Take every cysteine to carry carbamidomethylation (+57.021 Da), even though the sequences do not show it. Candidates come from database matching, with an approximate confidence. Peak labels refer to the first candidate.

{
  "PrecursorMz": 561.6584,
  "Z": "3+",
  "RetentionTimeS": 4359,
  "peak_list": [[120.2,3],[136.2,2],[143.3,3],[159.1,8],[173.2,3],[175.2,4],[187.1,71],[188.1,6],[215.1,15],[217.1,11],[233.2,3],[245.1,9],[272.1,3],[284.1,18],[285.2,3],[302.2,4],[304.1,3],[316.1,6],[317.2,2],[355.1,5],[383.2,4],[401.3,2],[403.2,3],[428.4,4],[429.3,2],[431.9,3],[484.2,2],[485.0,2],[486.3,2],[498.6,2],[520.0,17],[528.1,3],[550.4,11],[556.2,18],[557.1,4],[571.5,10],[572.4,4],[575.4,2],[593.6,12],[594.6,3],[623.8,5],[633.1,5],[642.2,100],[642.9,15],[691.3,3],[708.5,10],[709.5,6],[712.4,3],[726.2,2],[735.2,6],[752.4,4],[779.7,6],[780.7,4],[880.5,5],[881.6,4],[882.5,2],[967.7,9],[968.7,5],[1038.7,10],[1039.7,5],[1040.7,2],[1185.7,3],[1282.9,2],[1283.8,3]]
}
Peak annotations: 175.2 y1, 571.5 y5, 708.5 y6, 779.7 y7, 880.5 y8, 967.7 y9, 1038.7 y10, 520.0 y10^2, 1185.7 y11, 593.6 y11^2, 735.2 y14^2, 215.1 b2, 302.2 b3, 284.1 b3-H2O, 187.1 a2, 642.2 y12^2 or b13^2, 120.2 F immonium, 572.4 y5 13C, 780.7 y7 13C, 968.7 y9 13C, 1039.7 y10 13C
Leading candidate: TISVPFASTAHGLLLR (very high, 99%)
PTMs: none
Matched intensity: 62%
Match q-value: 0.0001
Observed mass: 1681.953 Da
Residues whose order the peaks leave open: T1-I2, V4-P5, G12-L15

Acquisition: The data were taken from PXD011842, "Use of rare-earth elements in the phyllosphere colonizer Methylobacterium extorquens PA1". Species: Methylorubrum extorquens PA1. The sample: strain: PA1; material: bacterial cells; setting: in planta (Arabidopsis thaliana phyllosphere). Proteins were cut into peptides with trypsin. Data were collected with HCD fragmentation on Orbitrap Fusion. The fragment scans are low resolution (about ±0.5 m/z).